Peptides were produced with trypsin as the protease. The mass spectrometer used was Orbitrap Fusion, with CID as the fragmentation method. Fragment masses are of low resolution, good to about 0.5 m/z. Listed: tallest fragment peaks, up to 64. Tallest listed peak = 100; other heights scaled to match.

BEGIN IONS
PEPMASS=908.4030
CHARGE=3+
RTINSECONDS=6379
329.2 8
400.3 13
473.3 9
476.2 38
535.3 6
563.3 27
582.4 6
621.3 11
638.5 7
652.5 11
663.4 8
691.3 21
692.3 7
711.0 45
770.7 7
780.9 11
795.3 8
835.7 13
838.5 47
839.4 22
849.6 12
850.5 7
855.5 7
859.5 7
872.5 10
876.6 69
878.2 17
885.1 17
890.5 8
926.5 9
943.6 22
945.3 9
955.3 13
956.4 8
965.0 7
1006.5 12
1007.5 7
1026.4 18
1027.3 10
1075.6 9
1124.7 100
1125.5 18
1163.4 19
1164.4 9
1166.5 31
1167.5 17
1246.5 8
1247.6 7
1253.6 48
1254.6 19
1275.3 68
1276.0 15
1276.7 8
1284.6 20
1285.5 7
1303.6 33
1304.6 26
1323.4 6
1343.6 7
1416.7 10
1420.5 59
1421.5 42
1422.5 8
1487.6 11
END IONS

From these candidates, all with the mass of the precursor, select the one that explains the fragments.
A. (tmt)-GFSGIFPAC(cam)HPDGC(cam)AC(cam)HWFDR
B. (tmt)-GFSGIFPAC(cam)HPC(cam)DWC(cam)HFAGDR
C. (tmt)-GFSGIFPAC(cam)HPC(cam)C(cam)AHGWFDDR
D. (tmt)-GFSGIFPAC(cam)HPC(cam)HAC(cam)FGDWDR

D fits best.

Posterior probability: 99%
Fragment assignments:
* 476.2 = y3
* 582.4 = y9^2
* 652.5 = b10^2
* 663.4 = a5
* 691.3 = b5
* 692.3 = b5+i
* 711.0 = y11^2
* 780.9 = b12^2
* 795.3 = y6
* 838.5 = b6
* 839.4 = b6+i
* 849.6 = b13^2
* 859.5 = y13^2
* 885.1 = b14^2
* 943.6 = y15^2
* 955.3 = y7
* 956.4 = y7+i
* 965.0 = b15^2
* 1006.5 = b8
* 1007.5 = b8+i
* 1026.4 = y8
* 1027.3 = y8+i
* 1124.7 = b18^2
* 1163.4 = y9
* 1164.4 = y9+i
* 1166.5 = b9
* 1167.5 = b9+i
* 1275.3 = b20^2
* 1303.6 = b10
* 1304.6 = b10+i
* 1323.4 = y10
* 1420.5 = y11
* 1421.5 = y11+i